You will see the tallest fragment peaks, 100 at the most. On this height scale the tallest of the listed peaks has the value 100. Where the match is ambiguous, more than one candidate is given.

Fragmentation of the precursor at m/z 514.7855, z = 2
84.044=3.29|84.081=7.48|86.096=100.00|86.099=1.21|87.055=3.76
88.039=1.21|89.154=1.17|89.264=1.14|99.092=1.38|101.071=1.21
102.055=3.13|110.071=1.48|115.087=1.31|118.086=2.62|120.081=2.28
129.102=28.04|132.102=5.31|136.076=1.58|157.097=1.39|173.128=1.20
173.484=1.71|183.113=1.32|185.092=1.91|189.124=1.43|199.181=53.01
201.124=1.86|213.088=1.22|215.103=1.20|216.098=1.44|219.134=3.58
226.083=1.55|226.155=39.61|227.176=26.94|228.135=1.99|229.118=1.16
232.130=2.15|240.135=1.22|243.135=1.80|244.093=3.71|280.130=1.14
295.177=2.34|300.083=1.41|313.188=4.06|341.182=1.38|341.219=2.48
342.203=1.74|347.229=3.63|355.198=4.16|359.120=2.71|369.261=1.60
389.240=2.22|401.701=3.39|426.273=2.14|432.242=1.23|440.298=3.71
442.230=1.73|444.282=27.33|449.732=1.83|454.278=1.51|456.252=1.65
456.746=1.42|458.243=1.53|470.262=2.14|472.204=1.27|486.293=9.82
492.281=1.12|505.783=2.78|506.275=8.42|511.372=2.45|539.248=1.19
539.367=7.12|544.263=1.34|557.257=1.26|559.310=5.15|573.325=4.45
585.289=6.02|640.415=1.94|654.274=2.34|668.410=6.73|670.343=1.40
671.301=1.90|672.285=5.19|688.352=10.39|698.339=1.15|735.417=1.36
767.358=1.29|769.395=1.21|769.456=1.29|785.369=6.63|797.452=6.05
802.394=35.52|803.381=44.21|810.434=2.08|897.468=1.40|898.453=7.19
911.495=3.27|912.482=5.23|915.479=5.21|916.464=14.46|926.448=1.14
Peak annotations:
- 132.102: y1+ +L
- 219.134: y2+ +S
- 347.229: y3+ +K
- 444.282: y4+ +P
- 559.310: y5+ +D
- 688.352: y6+ +E
- 802.394: y7+ +N
- 401.701: y7++
- 915.479: y8+ +L
- 458.243: y8++
- 227.176: b2+ +LL
- 341.219: b3+ +N
- 470.262: b4+ +E
- 585.289: b5+ +D
- 810.434: b7+ +PK
- 897.468: b8+ +S
- 201.124: y2-H2O+
- 426.273: y4-H2O+
- 670.343: y6-H2O+
- 785.369: y7-NH3+
- 898.453: y8-NH3+
- 449.732: y8-NH3++
- 199.181: a2+
- 505.783: prec-H2O++
- 506.275: prec-NH3++
- 185.092: internal DP-CO
- 213.088: internal DP
- 216.098: internal NE-CO
- 226.083: internal NE-H2O
- 226.155: internal PK
- 228.135: internal LN
- 244.093: internal NE
- 295.177: internal PKS-H2O
- 313.188: internal PKS
- 341.182: internal DPK
- 359.120: internal NED
- 472.204: internal LNED
- 84.044: imm(E-H2O)
- 84.081: imm(K-NH3)
- 86.096: imm(L/I)
- 87.055: imm(N)
- 88.039: imm(D)
- 102.055: imm(E)
Proposed sequence: LLNEDPKSL
Est. probability: 99%
Modified residues: none
Elemental formula: C45H77N11O16
Theoretical neutral mass: 1027.5550 Da
Precursor mass error: +1.4 ppm
Backbone bonds with an ion: 8 of 8
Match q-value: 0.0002
Source protein: HEAT repeat-containing protein 1 (HEATR1, Q9H583)
Position in protein: 1074-1082
Measured neutral mass: 1027.556 Da
Probable second peptide in the scan: ILDDSPKEI [z=2] - b3+ 342.203, y3+ 389.240, y4+ 486.293, b5+ 544.263, y5+ 573.325, y7+ 803.381, y8+ 916.464

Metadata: This sample is of Homo sapiens origin. The peptides went into the measurement without being digested by a protease. The peptide ions were fragmented by HCD; the mass spectrometer was Orbitrap Fusion.